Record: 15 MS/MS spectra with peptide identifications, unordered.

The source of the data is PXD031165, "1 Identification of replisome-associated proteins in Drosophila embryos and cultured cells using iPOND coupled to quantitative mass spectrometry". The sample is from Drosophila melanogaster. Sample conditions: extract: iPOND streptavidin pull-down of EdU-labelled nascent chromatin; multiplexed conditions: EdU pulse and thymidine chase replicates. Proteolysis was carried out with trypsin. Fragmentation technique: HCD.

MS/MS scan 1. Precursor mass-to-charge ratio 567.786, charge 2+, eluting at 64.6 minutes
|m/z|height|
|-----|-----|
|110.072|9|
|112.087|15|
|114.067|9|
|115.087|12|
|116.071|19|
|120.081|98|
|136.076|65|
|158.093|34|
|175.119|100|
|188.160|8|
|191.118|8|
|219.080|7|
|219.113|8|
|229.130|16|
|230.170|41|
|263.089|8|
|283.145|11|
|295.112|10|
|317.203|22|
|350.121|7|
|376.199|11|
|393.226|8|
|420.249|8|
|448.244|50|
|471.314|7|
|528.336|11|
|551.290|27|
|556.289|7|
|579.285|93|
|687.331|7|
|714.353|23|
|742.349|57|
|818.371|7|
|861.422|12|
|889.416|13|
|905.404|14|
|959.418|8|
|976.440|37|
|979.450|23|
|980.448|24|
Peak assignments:
ion	m/z
y1	175.119
y3	393.226
y4	556.289
y5	687.331
y6	818.371
b1	317.203
b2	448.244
b3	579.285
b4	742.349
b5	889.416
y1-NH3	158.093
y2-NH3	229.130
y3-NH3	376.199
a2	420.249
a3	551.290
a4	714.353
a5	861.422
int. FA-CO	191.118
int. FA	219.113
int. MM	263.089
int. MY	295.112
imm R-NH3	112.087
imm F	120.081
imm Y	136.076
whole tag	230.170
ID: (tmt)-SMMYFAR, 0.99
Modifications: a TMT 6/10/11-plex tag on the N-terminus
Molecular formula: C48[13C]4H80N11[15N]O12S2
Cleavages seen: 6 of 6
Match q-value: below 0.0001
Neutral mass: 1133.557 Da

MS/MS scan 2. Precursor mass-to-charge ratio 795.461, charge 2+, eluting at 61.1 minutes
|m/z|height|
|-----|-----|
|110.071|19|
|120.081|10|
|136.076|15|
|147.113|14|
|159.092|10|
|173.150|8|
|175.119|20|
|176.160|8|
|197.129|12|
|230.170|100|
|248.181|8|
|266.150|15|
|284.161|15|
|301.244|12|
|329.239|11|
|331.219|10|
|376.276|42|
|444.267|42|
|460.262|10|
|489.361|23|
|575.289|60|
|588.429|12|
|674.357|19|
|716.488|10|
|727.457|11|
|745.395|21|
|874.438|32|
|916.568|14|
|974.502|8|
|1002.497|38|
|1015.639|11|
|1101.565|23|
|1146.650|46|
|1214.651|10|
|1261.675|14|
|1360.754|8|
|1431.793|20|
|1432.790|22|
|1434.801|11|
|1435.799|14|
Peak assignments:
ion	m/z
y1	376.276
y2	489.361
y3	588.429
y4	716.488
y6	916.568
y7	1015.639
b1	331.219
b2	460.262
b3	575.289
b4	674.357
b5	745.395
b6	874.438
b7	1002.497
b8	1101.565
b9	1214.651
a7	974.502
whole tag	230.170
ID: (tmt)-TEDVAEQVIK(tmt), 0.99
Modifications: a TMT 6/10/11-plex tag on the N-terminus and a TMT 6/10/11-plex tag on K10
Molecular formula: C64[13C]8H122N14[15N]2O23
Cleavages seen: 9 of 9
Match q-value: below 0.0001
Neutral mass: 1588.907 Da

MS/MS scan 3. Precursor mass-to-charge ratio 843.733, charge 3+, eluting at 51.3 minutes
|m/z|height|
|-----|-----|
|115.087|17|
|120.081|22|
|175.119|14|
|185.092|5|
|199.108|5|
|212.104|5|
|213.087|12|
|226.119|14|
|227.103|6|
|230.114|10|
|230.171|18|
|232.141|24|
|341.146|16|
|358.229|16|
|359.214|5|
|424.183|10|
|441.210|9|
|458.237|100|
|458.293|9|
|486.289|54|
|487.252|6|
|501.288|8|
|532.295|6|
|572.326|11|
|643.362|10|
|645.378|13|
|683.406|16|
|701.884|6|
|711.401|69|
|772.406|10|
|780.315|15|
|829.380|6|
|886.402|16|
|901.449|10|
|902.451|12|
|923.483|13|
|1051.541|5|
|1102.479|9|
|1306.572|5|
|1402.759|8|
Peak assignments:
ion	m/z
y1	175.119
y2	232.141
y4	458.237
y9	829.380
y10	886.402
y12	1102.479
y14	1306.572
b1	358.229
b2	486.289
b4	711.401
b6	923.483
b7	1051.541
y4-NH3	441.210
a2	458.293
a4	683.406
int. PD-CO	185.092
int. PE-CO	199.108
int. QT-H2O	212.104
int. PD	213.087
int. QP	226.119
int. PE	227.103
int. QT	230.114
int. QPD	341.146
imm F	120.081
whole tag	230.171
ID: (tmt)-QQPQPDQTAGFSEGGGAADPEGR, 0.99
Modifications: a TMT 6/10/11-plex tag on the N-terminus
Molecular formula: C102[13C]4H162N31[15N]O40
Cleavages seen: 12 of 22
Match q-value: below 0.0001
Neutral mass: 2528.177 Da

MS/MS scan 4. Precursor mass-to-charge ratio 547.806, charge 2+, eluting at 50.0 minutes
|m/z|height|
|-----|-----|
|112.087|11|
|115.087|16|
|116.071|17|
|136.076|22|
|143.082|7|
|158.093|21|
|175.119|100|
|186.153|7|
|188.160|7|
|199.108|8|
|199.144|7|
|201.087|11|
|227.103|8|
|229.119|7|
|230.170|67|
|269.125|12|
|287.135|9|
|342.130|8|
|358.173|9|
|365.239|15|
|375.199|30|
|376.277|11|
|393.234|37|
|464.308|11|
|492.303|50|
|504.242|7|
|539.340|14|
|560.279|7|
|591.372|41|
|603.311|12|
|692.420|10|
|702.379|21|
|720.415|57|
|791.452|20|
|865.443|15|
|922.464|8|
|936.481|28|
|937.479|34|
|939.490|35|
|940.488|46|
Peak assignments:
ion	m/z
y1	175.119
y3	375.199
y4	504.242
y5	603.311
y6	702.379
b1	393.234
b2	492.303
b3	591.372
b4	720.415
b5	791.452
y1-NH3	158.093
y2-NH3	287.135
y3-NH3	358.173
a1	365.239
a2	464.308
a4	692.420
int. VV	199.144
int. EA	201.087
int. VE	229.119
imm R-NH3	112.087
imm Y	136.076
whole tag	230.170
ID: (tmt)-YVVEAER, 0.99
Modifications: a TMT 6/10/11-plex tag on the N-terminus
Molecular formula: C46[13C]4H80N11[15N]O15
Cleavages seen: 6 of 6
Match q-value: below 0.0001
Neutral mass: 1093.597 Da

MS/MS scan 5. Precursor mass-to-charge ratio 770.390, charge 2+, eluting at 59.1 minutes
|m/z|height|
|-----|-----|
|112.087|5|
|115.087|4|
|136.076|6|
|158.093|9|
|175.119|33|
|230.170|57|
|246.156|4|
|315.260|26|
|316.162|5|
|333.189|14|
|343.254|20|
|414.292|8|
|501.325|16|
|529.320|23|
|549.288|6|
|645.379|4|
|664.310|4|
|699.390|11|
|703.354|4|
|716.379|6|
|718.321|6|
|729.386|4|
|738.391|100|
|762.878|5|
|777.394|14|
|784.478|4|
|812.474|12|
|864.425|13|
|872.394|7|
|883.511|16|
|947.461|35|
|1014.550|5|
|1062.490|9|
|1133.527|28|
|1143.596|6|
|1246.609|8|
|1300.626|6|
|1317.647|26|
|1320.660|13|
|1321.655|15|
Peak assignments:
ion	m/z
y1	175.119
y2	246.156
y3	333.189
y6	664.310
y7	777.394
y8	864.425
b1	343.254
b2	414.292
b3	529.320
y1-NH3	158.093
y3-NH3	316.162
y9-CH4SO	947.461
y10-CH4SO	1062.490
y11-CH4SO	1133.527
b5-CH4SO	699.390
b6-CH4SO	812.474
b7-CH4SO	883.511
b8-CH4SO	1014.550
b9-CH4SO	1143.596
a1	315.260
a3	501.325
prec-CH4SO 2+	738.391
imm R-NH3	112.087
whole tag	230.170
ID: (tmt)-IADM(ox)SLAMESAR, 0.99
Modifications: a TMT 6/10/11-plex tag on the N-terminus and oxidation on M4
Molecular formula: C60[13C]4H111N16[15N]O22S2
Cleavages seen: 9 of 11
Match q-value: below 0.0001
Neutral mass: 1538.765 Da

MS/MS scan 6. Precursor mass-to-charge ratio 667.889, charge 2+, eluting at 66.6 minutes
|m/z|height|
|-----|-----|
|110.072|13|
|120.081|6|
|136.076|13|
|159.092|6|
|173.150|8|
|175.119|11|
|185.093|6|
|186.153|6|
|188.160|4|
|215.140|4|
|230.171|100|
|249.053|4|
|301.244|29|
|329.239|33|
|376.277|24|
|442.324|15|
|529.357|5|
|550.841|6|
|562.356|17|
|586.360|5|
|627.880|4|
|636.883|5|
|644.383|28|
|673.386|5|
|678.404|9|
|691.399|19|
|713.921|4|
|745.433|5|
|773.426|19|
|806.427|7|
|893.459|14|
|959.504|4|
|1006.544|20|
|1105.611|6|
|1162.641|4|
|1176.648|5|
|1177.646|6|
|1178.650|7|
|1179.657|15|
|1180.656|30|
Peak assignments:
ion	m/z
y1	376.277
y2	562.356
y3	691.399
y4	806.427
y5	893.459
y6	1006.544
b1	329.239
b2	442.324
b3	529.357
b4	644.383
b5	773.426
b6	959.504
y3-H2O	673.386
a1	301.244
a5	745.433
imm W	159.092
whole tag	230.171
ID: (tmt)-VLSDEWK(tmt), 0.99
Modifications: a TMT 6/10/11-plex tag on the N-terminus and a TMT 6/10/11-plex tag on K7
Molecular formula: C56[13C]8H101N11[15N]2O17
Cleavages seen: 6 of 6
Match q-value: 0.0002
Neutral mass: 1333.763 Da

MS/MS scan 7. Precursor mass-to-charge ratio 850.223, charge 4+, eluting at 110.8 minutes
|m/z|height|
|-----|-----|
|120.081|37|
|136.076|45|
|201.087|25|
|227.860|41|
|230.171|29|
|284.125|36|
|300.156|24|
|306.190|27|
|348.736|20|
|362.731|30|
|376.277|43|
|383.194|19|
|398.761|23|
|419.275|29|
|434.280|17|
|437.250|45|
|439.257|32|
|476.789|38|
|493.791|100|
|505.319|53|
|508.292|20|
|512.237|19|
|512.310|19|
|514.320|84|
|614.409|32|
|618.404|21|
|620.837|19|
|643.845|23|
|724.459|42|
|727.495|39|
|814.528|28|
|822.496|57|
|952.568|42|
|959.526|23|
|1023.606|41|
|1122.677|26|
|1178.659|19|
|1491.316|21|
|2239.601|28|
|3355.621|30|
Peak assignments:
ion	m/z
y1	376.277
y2	505.319
y3	618.404
y5	822.496
y8	1178.659
b3	514.320
b5	724.459
b7	952.568
b8	1023.606
b9	1122.677
int. PGE	284.125
int. LDA	300.156
int. PGEV	383.194
int. PLLD	439.257
int. PGEVE	512.237
imm F	120.081
imm Y	136.076
whole tag	230.171
ID: (tmt)-GVQPLLDAVLDYLPNPGEVENLGFIEK(tmt), 0.90
Modifications: a TMT 6/10/11-plex tag on the N-terminus and a TMT 6/10/11-plex tag on K27
Molecular formula: C151[13C]8H251N33[15N]2O46
Cleavages seen: 10 of 26
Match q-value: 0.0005
Neutral mass: 3396.863 Da

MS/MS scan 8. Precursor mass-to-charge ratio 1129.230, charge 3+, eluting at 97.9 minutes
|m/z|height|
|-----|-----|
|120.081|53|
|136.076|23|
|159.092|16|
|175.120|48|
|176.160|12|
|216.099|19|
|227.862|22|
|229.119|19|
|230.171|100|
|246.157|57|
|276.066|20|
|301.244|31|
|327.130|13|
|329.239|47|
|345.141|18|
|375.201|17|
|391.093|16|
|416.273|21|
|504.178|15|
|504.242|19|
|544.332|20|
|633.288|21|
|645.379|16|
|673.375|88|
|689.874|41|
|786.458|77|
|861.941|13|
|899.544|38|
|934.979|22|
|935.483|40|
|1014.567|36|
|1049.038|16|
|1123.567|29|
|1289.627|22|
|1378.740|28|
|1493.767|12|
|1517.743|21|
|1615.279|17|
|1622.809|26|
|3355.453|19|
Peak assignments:
ion	m/z
y1	175.120
y2	246.157
y3	375.201
y4	504.242
y5	633.288
y10	1378.740
y10 2+	689.874
y11	1493.767
y12	1622.809
y14 2+	934.979
y16 2+	1049.038
b1	329.239
b2	416.273
b3	544.332
b4	673.375
b5	786.458
b6	899.544
b7	1014.567
b9	1289.627
b11	1517.743
a1	301.244
a4	645.379
prec-NH3 3+	1123.567
int. SQ	216.099
int. ID	229.119
int. DC(cam)	276.066
int. SQE-H2O	327.130
int. SQE	345.141
int. DC(cam)D	391.093
int. IDC(cam)D	504.178
imm F	120.081
whole tag	230.171
y14 2+ isotope	935.483
ID: (tmt)-VSQELIDC(cam)DIDFVEDTTSK(tmt)VEEEAR, 0.99
Modifications: a TMT 6/10/11-plex tag on the N-terminus, carbamidomethylation on C8 and a TMT 6/10/11-plex tag on K19
Molecular formula: C138[13C]8H235N33[15N]2O54S
Cleavages seen: 17 of 24
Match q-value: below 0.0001
Neutral mass: 3384.668 Da

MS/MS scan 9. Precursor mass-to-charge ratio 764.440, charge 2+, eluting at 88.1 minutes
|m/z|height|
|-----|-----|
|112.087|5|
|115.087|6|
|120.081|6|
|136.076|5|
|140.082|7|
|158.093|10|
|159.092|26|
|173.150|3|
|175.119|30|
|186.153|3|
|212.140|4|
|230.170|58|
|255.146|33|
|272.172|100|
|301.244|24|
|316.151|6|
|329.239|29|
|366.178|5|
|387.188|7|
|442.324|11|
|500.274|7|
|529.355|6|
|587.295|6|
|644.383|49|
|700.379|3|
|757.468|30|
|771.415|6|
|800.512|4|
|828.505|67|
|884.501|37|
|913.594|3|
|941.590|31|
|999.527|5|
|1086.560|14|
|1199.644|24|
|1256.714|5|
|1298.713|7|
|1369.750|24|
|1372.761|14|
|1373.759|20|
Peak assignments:
ion	m/z
y1	175.119
y2	272.172
y4	587.295
y5	700.379
y6	771.415
y7	884.501
y8	999.527
y9	1086.560
y10	1199.644
b1	329.239
b2	442.324
b3	529.355
b4	644.383
b5	757.468
b6	828.505
b7	941.590
b9	1256.714
y1-NH3	158.093
y2-NH3	255.146
a1	301.244
a6	800.512
a7	913.594
int. LSD	316.151
int. SDLA	387.188
imm R-NH3	112.087
imm W	159.092
whole tag	230.170
ID: (tmt)-VLSDLAIWEPR, 0.99
Modifications: a TMT 6/10/11-plex tag on the N-terminus
Molecular formula: C68[13C]4H115N16[15N]O19
Cleavages seen: 9 of 10
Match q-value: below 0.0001
Neutral mass: 1526.865 Da

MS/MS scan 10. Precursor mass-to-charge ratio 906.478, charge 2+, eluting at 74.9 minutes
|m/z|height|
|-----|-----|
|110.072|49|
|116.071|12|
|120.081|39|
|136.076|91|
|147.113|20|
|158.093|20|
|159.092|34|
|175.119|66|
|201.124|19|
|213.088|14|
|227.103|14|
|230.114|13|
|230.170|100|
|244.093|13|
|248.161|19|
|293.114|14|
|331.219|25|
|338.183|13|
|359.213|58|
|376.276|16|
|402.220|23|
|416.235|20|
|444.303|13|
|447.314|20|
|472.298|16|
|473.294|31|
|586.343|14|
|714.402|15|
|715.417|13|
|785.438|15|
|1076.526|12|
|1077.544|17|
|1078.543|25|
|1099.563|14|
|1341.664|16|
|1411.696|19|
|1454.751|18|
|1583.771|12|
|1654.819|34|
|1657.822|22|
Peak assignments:
ion	m/z
y1	175.119
y2	338.183
b1	359.213
b2	472.298
b3	586.343
b4	714.402
b5	785.438
b7	1077.544
y1-NH3	158.093
a1	331.219
a2	444.303
imm Y	136.076
whole tag	230.170
ID: (tmt)-EINQAYEILGNYR, 0.99
Modifications: a TMT 6/10/11-plex tag on the N-terminus
Molecular formula: C78[13C]4H127N20[15N]O25
Cleavages seen: 8 of 12
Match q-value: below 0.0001
Neutral mass: 1810.941 Da

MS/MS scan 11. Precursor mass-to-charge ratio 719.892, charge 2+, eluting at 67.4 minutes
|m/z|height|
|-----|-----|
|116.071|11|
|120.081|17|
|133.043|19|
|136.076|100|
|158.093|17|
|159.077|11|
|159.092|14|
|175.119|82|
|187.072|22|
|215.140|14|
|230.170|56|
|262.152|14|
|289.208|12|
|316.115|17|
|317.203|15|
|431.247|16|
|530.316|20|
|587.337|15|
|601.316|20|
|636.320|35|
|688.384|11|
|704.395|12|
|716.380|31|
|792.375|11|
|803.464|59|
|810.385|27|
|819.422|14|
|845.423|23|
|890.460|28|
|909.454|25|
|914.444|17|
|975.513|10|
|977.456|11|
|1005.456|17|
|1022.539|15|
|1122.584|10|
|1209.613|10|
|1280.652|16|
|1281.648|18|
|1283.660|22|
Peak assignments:
ion	m/z
y1	175.119
y7	803.464
y9	975.513
y10	1122.584
b1	317.203
b4	636.320
b6	810.385
b7	909.454
b8	1022.539
y1-NH3	158.093
b6-H2O	792.375
a1	289.208
imm F	120.081
whole tag	230.170
ID: (tmt)-SFGDSSVLLER, 0.99
Modifications: a TMT 6/10/11-plex tag on the N-terminus
Molecular formula: C60[13C]4H104N15[15N]O21
Cleavages seen: 7 of 10
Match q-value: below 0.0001
Neutral mass: 1437.769 Da

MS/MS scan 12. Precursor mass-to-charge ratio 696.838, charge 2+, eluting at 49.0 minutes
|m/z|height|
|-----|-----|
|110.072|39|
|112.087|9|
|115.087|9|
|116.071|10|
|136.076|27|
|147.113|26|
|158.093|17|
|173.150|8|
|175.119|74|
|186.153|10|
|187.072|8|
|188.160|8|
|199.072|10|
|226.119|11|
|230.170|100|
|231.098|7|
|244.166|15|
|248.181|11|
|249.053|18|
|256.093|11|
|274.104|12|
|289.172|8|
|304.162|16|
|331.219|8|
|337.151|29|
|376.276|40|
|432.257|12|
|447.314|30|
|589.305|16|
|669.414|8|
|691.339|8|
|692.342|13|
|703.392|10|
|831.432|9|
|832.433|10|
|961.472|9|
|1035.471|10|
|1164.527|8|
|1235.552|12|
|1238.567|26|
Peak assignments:
ion	m/z
y1	175.119
y2	304.162
b3	589.305
b5	831.432
y1-NH3	158.093
a1	331.219
imm R-NH3	112.087
whole tag	230.170
ID: (tmt)-ETEIEEEER, 0.95
Modifications: a TMT 6/10/11-plex tag on the N-terminus
Molecular formula: C54[13C]4H94N13[15N]O25
Cleavages seen: 4 of 8
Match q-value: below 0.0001
Neutral mass: 1391.661 Da

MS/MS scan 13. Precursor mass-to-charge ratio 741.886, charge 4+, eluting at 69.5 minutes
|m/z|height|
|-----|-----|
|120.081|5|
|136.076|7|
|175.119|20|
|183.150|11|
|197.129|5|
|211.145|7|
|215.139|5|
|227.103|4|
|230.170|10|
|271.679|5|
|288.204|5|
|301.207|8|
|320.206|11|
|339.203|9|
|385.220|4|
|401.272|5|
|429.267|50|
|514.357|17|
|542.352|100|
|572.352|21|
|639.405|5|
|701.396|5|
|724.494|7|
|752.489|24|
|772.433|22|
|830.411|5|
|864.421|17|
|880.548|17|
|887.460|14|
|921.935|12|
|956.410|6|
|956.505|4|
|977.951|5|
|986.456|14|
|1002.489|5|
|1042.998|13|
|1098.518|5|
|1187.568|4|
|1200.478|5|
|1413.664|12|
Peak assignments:
ion	m/z
y1	175.119
y2	288.204
y5	572.352
y6	701.396
y7	772.433
y8	887.460
y9	1002.489
y11	1187.568
y13	1413.664
y16 2+	864.421
y17 2+	921.935
y18 2+	986.456
y19 2+	1042.998
b1	301.207
b2	429.267
b3	542.352
b4	639.405
b5	752.489
b6	880.548
y3-NH3	385.220
y18-NH3 2+	977.951
y20-NH3 2+	1098.518
a2	401.272
a3	514.357
a5	724.494
int. LP-CO	183.150
int. LP	211.145
int. PE	227.103
int. QLP	339.203
whole tag	230.170
ID: (tmt)-AQLPLQIEDASRPENADDAEGLNIR, 0.99
Modifications: a TMT 6/10/11-plex tag on the N-terminus
Molecular formula: C122[13C]4H207N36[15N]O45
Cleavages seen: 18 of 24
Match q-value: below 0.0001
Neutral mass: 2963.515 Da

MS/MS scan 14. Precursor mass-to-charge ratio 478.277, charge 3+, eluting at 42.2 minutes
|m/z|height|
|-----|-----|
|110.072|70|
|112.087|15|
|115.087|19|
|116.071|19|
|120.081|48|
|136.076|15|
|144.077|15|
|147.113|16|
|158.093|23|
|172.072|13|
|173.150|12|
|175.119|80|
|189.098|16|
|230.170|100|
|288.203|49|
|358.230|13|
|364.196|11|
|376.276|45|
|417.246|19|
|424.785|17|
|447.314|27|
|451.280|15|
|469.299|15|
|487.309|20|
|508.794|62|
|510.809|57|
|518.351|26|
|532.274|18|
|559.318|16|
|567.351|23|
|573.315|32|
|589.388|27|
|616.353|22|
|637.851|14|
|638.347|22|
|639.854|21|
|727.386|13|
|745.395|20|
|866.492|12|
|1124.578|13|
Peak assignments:
ion	m/z
y1	175.119
y2	288.203
y3	417.246
y4	532.274
b1	358.230
b4 2+	451.280
b5 2+	508.794
b6 2+	573.315
y1-NH3	158.093
imm R-NH3	112.087
whole tag	230.170
ID: (tmt)-QAK(tmt)DDEIR, 0.99
Modifications: a TMT 6/10/11-plex tag on the N-terminus and a TMT 6/10/11-plex tag on K3
Molecular formula: C55[13C]8H107N15[15N]2O20
Cleavages seen: 5 of 7
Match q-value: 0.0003
Neutral mass: 1431.809 Da

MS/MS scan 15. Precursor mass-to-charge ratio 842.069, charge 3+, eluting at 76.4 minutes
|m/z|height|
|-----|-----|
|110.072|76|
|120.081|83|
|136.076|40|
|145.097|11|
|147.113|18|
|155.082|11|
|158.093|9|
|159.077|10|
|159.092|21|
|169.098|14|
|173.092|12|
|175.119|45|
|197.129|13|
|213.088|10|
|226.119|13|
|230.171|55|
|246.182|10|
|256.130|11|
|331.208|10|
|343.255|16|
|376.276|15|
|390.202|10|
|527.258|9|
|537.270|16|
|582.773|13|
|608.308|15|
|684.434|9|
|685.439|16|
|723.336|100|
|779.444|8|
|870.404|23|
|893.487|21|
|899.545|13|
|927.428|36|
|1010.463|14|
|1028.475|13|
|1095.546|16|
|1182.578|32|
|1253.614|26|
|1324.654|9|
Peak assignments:
ion	m/z
y1	175.119
y6	779.444
y7	893.487
y9	1095.546
y10	1182.578
y11	1253.614
y12	1324.654
b1	390.202
b2	537.270
b3	608.308
b4	723.336
b5	870.404
b6	927.428
b7	1028.475
y1-NH3	158.093
b7-H2O	1010.463
int. TA-CO	145.097
int. TA-H2O	155.082
int. GT	159.077
int. TA	173.092
imm F	120.081
imm Y	136.076
whole tag	230.171
ID: (tmt)-C(cam)FADFGTATAASSDNSYQLLR, 0.99
Modifications: a TMT 6/10/11-plex tag on the N-terminus and carbamidomethylation on C1
Molecular formula: C106[13C]4H167N28[15N]O37S
Cleavages seen: 14 of 20
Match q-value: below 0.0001
Neutral mass: 2523.185 Da